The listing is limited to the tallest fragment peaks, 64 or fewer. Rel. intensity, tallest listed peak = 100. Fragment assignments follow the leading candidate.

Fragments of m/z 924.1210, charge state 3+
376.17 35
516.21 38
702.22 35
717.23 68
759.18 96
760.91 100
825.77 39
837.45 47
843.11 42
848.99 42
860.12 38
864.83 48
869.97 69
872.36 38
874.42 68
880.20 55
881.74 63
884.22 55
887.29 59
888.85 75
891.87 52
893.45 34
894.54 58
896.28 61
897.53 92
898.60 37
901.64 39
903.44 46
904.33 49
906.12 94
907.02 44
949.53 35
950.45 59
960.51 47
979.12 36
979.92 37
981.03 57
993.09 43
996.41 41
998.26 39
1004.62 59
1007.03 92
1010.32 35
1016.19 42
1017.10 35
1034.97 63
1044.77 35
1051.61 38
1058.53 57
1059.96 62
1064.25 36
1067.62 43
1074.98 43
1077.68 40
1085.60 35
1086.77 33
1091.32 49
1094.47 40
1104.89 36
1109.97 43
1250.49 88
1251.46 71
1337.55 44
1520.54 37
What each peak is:
516.21 y4
702.22 y6 +SV
872.36 y8 +IG
1058.53 y9 +W
717.23 y12²⁺ +PMF
1520.54 y13 +S
760.91 y13²⁺
896.28 y16²⁺ +DGV
1094.47 b7
1250.49 b9 +GV
1337.55 b10 +S
1034.97 b16²⁺
759.18 b4 or y7
1251.46 b9 iso1
Best hit: [+229.1629]-WDNNYGDGVSPMFWIGSVDILR
Match confidence: 90%
Other contenders: none in contention
Modifications: a TMT 6/10/11-plex tag on the N-terminus; Precursor error: -0.4 ppm; Explained intensity: 26%; Bonds covered: 8 of 21; Protein: Protein-glutamine gamma-glutamyltransferase 2 (TGM2, A0A0B8RZZ6); Protein positions: 241-262; Protein's organism: Sus scrofa

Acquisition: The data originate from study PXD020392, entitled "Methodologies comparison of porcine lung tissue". Sample: Sus scrofa domesticus. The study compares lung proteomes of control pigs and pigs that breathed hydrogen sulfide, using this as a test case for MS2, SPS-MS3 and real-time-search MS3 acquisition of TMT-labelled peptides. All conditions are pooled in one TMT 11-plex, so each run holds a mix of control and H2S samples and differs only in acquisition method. The sample: material: lung tissue; tmt mix: control and hydrogen sulfide inhalation lung samples; fraction: fraction 4. The digest was prepared with trypsin. Spectra were recorded on Orbitrap Fusion Lumos using CID fragmentation. MS2 resolution: low (0.5 m/z tolerance).